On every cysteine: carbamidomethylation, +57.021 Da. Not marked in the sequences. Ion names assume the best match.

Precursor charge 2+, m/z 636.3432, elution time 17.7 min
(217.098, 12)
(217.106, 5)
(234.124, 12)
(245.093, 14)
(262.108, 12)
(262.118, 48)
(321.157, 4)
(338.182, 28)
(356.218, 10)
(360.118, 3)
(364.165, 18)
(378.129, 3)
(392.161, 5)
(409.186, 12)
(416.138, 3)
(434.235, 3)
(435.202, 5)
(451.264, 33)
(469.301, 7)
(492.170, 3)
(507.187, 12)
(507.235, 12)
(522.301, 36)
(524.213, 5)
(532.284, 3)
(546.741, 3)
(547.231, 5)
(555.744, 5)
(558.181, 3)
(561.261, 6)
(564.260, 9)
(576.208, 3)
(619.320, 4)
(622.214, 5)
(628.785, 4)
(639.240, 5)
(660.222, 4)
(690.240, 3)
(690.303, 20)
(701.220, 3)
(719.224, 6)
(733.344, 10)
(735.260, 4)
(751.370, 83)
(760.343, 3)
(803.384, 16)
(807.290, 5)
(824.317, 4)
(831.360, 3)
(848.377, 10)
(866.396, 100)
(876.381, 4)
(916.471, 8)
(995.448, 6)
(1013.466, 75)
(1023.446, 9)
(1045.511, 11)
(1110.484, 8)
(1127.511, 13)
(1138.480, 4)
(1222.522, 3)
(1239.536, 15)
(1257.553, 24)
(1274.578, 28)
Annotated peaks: y5 at 561.261; y6 at 690.303; y7 at 803.384; y8 at 916.471; y9 at 1045.511; b3 at 356.218; b4 at 469.301
Match: LIELIEGEAER
Estimated probability: 90%
PTMs: none
Elemental formula: C55H94N14O20
Monoisotopic mass: 1270.6769 Da
Precursor error: -4.0 ppm
Bonds covered: 5 of 10
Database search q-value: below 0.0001
Protein match: Polyphosphate kinase (ppk, B2UQN5)
Residues: 506-516
Organism: Akkermansia muciniphila
Residues the ladder does not order: G7-R11

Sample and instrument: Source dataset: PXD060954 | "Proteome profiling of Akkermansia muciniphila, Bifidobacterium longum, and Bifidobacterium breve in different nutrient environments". Source organism: Akkermansia muciniphila ATCC BAA-835. Experimental condition: strain: ATCC BAA-835; treatment: monoculture; medium: BHI base medium; material: cell pellet; time: 24 h. The sample was digested using trypsin. Spectra were acquired on timsTOF Pro.